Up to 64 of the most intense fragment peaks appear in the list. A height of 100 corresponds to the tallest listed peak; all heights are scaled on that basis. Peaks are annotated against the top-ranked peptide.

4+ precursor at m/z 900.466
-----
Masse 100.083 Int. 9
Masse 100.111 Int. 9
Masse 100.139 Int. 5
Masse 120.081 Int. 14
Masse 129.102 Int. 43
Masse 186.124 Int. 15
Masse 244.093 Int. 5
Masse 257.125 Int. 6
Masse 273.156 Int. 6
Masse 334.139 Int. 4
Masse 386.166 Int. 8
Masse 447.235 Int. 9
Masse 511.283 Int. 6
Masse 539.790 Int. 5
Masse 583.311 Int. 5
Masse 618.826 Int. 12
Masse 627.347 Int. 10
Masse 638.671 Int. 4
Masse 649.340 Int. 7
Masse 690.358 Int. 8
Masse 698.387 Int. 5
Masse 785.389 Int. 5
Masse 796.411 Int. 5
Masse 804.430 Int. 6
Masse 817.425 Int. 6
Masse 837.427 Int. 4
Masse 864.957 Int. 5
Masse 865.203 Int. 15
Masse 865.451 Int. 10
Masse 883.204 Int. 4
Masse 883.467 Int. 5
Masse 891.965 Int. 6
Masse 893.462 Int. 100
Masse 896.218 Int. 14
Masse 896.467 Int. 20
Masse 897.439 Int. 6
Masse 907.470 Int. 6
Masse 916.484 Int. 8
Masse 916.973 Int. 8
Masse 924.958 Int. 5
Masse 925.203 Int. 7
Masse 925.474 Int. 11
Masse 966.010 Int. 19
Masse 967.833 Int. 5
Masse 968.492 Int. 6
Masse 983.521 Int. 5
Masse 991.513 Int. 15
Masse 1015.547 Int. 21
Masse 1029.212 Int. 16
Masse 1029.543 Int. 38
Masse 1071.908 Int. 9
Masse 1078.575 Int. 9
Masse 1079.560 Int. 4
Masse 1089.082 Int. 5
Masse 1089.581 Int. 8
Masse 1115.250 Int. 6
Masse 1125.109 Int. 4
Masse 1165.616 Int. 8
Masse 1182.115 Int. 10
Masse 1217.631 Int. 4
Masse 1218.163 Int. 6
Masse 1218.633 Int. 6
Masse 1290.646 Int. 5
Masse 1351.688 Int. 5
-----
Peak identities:
649.340 → y7
796.411 → y8
893.462 → y9
447.235 → y9^2
511.283 → y10^2
1078.575 → y11
539.790 → y11^2
1165.616 → y12
583.311 → y12^2
618.826 → y13^2
1351.688 → y14
785.389 → y16^2
983.521 → y20^2
967.833 → y28^3
991.513 → y29^3
1029.212 → y30^3
1071.908 → y31^3
864.957 → y33^4
257.125 → b3
386.166 → b4
627.347 → b6
698.387 → b7
817.425 → b15^2
916.484 → b17^2
966.010 → b18^2
1015.547 → b19^2
1089.082 → b20^2
1182.115 → b22^2
1217.631 → b23^2
1218.633 → y13-18
907.470 → b17-18^2
896.218 → parent-17^4
186.124 → internal GK
244.093 → internal NE
273.156 → internal SGK
334.139 → internal FAD
120.081 → imm. F
865.203 → y33^4 M+1
865.451 → y33^4 M+2
896.467 → parent-17^4 M+1
1029.543 → y30^3 M+1
1089.581 → b20^2 M+1
Candidate: AANEKLAQQYGVRGFPTVVFADASGKPFGGFVGGR
Assignment confidence: very high
Explained intensity: 74%
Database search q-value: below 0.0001
From protein: Thioredoxin domain (Amuc_0147, B2ULU7)
Observed mass: 3597.835 Da
Stretches of unproven order: Q8-F15, P16-T17, G29-R35

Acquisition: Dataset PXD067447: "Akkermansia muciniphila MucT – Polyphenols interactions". Taxon: Akkermansia muciniphila ATCC BAA-835. Conditions of this sample: strain: MucT (ATCC BAA-835); material: cells; medium: basal medium; treatment: vehicle control; time: 12 h. Peptides were produced with trypsin as the protease. Mass spectrometer Orbitrap Exploris 480, fragmentation HCD.